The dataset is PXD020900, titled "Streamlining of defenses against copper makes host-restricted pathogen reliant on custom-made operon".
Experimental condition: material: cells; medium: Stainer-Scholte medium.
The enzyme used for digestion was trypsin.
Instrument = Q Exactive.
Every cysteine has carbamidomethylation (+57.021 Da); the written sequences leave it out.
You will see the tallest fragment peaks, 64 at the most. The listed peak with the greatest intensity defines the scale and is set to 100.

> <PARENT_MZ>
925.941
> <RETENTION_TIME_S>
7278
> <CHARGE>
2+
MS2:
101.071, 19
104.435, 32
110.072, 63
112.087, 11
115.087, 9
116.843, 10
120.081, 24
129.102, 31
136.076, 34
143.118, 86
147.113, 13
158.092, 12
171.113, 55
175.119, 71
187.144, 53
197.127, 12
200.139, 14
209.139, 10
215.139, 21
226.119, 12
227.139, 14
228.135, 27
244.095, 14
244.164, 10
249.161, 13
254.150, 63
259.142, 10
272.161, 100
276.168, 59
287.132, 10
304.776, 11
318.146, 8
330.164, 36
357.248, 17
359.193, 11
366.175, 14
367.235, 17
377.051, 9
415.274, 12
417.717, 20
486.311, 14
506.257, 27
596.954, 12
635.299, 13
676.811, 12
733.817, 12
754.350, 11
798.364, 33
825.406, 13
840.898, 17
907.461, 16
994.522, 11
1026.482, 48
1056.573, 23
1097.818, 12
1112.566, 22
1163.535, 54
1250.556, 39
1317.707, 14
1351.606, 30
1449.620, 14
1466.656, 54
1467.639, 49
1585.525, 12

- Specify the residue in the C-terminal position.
  It is arginine (R).

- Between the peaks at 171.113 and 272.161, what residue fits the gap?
  Observed 101.048, residue mass 101.048, matched to threonine (T).

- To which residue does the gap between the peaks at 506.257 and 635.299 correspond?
  Measured gap 129.042 versus residue mass 129.043: a match to glutamate (E).

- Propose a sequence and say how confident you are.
  1. GITIN(deam)TSHVEYETETR (almost certain)

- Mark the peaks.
  110.072 imm H
112.087 imm R-17
136.076 imm Y
143.118 a(2)
158.092 y(1)-17
171.113 b(2)
175.119 y(1)
187.144 internal-IT-28
197.127 internal-IT-18
215.139 internal-IT
244.164 a(3)
254.150 b(3)-18
259.142 y(2)-17
272.161 b(3)
276.168 y(2)
330.164 internal-TIN(deam)
366.175 internal-HVE
367.235 b(4)-18
506.257 y(4)
635.299 y(5)
733.817 y(12)^2
798.364 y(6)
825.406 b(8)
840.898 y(14)^2
907.461 b(9)-17
1026.482 y(8)
1163.535 y(9)
1250.556 y(10)
1351.606 y(11)
1449.620 y(12)-17
1466.656 y(12)